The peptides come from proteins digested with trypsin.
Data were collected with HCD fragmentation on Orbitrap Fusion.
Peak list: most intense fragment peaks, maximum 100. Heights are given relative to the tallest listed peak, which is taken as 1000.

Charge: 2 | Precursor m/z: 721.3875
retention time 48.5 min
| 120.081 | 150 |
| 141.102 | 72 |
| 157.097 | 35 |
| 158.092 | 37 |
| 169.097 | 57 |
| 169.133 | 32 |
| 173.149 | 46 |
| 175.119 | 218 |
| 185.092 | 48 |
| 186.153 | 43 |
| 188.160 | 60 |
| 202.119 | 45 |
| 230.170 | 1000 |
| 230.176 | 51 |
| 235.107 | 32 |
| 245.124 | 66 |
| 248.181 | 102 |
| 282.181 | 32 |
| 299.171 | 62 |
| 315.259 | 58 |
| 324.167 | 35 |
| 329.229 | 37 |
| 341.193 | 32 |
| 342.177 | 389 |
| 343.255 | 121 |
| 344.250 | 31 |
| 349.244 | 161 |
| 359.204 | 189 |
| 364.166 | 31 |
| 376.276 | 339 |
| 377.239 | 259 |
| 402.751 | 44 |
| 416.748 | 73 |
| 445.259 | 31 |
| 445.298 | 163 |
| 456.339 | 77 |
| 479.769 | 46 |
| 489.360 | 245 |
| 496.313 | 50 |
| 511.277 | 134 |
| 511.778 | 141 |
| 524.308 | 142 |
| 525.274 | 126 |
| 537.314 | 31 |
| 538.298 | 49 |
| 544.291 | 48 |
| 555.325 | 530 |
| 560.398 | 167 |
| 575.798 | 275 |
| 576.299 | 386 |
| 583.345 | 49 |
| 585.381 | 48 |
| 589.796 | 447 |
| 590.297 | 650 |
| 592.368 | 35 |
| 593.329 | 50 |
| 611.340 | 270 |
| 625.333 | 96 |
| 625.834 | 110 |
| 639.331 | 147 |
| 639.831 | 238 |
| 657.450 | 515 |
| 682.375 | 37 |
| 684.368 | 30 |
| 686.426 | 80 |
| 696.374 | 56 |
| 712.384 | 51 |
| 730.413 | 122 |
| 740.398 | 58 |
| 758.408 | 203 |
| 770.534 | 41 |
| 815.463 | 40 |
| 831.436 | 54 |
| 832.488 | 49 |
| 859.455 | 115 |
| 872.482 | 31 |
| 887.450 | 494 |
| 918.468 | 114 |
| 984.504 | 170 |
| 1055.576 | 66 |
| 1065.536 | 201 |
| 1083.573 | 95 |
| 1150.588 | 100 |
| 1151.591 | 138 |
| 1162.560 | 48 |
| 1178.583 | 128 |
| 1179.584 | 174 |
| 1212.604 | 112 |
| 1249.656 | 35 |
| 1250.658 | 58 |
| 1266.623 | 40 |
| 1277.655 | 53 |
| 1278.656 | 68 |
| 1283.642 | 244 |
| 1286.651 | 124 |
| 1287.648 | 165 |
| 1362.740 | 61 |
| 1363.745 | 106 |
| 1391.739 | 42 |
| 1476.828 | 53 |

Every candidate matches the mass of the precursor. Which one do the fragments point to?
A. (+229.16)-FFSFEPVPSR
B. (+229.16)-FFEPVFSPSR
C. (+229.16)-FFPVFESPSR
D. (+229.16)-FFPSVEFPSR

Option A.

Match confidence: 0.99
Peak assignments: cleaved tag = 230.170, y5 = 555.325, b5 = 887.450, y3-NH3 = 342.177, b3 = 611.340, b1 = 377.239, y1 = 175.119, b4 = 758.408, y9 = 1065.536, y3 = 359.204, b6 = 984.504, a1 = 349.244, imm. F = 120.081, b2 = 524.308, a4 = 730.413, a5 = 859.455, y8 = 918.468, b7 = 1083.573, a7 = 1055.576, y2-NH3 = 245.124, b4-H2O = 740.398, y7 = 831.436, precursor-H2O++ = 712.384, a2 = 496.313, b3-H2O = 593.329, a3 = 583.345, y5-NH3 = 538.298, y1-NH3 = 158.092, b9-H2O = 1249.656, y3-H2O = 341.193, y5-H2O = 537.314, y6 = 684.368
Likely interfering peptide: (+229.16)-RFGLEGC(+57.02)EVLIPALK(+229.16), charge 3, m/z 720.76; its peaks: y1 = 376.276, y2 = 489.360, y3 = 560.398, y4 = 657.450, y5 = 770.534, b5 = 832.488, b8 = 1178.583, b9 = 1277.655